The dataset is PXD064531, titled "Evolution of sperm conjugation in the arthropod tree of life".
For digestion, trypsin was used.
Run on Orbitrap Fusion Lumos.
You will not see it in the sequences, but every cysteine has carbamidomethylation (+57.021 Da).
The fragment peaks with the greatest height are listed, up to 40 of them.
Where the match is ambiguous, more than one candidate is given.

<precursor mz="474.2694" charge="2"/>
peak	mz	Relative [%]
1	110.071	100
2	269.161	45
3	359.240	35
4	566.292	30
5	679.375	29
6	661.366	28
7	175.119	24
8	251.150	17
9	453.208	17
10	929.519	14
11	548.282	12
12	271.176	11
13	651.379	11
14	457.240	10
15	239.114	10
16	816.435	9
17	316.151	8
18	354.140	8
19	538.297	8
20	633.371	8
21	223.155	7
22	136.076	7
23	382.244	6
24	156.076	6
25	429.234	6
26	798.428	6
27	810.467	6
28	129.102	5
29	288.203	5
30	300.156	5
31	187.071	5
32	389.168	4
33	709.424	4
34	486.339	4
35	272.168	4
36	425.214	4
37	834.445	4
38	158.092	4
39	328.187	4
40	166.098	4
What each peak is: -
Likeliest peptide: not identified
Precursor neutral mass: 946.524 Da